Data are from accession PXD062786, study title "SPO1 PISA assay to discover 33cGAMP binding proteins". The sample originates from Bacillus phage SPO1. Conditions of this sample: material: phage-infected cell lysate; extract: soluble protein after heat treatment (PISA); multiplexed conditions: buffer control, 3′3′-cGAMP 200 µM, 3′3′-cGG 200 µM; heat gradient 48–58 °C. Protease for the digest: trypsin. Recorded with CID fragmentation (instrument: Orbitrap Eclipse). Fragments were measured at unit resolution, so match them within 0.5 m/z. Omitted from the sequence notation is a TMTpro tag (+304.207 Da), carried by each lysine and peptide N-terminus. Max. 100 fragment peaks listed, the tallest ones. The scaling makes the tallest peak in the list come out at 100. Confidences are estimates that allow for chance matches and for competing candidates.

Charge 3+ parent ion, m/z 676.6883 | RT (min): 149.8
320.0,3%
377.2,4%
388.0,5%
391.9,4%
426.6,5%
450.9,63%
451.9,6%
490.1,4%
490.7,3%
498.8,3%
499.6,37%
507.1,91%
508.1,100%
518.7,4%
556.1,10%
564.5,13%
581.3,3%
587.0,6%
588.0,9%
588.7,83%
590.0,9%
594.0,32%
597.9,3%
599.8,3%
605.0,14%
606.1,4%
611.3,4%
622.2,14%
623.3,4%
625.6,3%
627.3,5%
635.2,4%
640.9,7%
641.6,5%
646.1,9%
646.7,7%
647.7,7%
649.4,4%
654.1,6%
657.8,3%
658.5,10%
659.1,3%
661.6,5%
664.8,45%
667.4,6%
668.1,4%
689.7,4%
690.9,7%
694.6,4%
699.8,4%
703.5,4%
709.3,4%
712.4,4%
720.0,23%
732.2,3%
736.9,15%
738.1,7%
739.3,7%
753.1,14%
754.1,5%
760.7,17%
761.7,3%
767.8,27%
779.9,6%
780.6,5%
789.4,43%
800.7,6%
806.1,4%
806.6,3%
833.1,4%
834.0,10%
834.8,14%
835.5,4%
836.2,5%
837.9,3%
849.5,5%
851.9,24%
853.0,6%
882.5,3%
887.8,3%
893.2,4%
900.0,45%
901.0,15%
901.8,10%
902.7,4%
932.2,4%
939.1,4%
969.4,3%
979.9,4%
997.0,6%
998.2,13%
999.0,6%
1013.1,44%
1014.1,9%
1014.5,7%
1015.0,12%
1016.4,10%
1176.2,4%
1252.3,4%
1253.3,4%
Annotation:
m/z 450.9: y(1)+ +K
m/z 622.2: y(3)+ +NG
m/z 736.9: y(4)+ +D
m/z 564.5: y(7)++ +LYD
m/z 590.0: b(3)+ +AVD
m/z 753.1: b(4)+ +Y
m/z 900.0: b(5)+ +F
m/z 1013.1: b(6)+ +L
m/z 507.1: b(6)++
m/z 1176.2: b(7)+ +Y
m/z 588.7: b(7)++
m/z 646.1: b(8)++ +D
m/z 760.7: b(10)++ +DN
m/z 789.4: b(11)++ +G
m/z 605.0: y(3)-NH3+
m/z 834.0: y(5)-H2O+
m/z 998.2: y(6)-NH3+
m/z 508.1: y(2)+ or y(6)++
m/z 556.1: y(7)-NH3++ or y(7)-H2O++
m/z 720.0: y(4)-NH3+ or y(9)++
m/z 451.9: y(1)+ 13C
m/z 606.1: y(3)-NH3+ 13C
m/z 623.3: y(3)+ 13C
m/z 738.1: y(4)+ 13C
m/z 754.1: b(4)+ 13C
m/z 901.0: b(5)+ 13C
m/z 1014.1: b(6)+ 13C
Best hit: AVDYFLYDDNGK
Conf.: 99%
Mods: only the fixed ones; Elemental formula: C81[13C]14H140N16[15N]4O28; Precursor mass error: -3.3 ppm; Bond coverage: 9 of 11; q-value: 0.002; Protein: Gp19.3 (19.3, B6V2R4); Location: 87-98; Organism: Bacillus phage; Specificity: one end was not made by the enzyme; Stretches of unproven order: A1-D3